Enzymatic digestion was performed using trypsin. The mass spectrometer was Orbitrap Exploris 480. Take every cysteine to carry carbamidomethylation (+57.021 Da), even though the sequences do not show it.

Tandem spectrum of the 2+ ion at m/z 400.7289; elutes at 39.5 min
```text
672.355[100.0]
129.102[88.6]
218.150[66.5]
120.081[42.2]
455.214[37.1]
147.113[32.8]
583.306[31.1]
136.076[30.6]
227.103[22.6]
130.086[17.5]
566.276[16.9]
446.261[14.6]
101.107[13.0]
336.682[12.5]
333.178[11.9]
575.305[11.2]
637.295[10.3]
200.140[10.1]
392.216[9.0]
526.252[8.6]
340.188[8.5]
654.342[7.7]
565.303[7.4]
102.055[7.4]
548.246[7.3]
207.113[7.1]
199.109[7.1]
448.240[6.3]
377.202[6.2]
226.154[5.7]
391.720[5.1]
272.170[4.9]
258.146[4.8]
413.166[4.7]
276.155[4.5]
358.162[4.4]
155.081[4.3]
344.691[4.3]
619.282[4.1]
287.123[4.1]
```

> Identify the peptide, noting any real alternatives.
KPEIDAK, probability 99%

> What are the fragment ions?
a1 101.107
imm. E 102.055
y1-H2O 129.102
y1-NH3 130.086
y1 147.113
int PE-CO 199.109
y2-H2O 200.140
y2 218.150
b2 226.154
int PE 227.103
y3 333.178
y6²⁺ 336.682
int PEI 340.188
int EID 358.162
precursor-H2O²⁺ 391.720
precursor-NH3²⁺ 392.216
y4 446.261
int PEID 455.214
int PEIDA 526.252
b5-H2O 565.303
b5-NH3 566.276
y5 575.305
b5 583.306
b6 654.342
y6 672.355

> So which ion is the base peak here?
What appears at m/z 672.355 is y6, namely the last 6 residues (PEIDAK), charge 1+.

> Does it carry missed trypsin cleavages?
No.

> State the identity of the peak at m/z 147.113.
The signal at m/z 147.113 corresponds to y1, namely the last residue (K), charge 1+.

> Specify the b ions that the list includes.
b2, b5 and b6.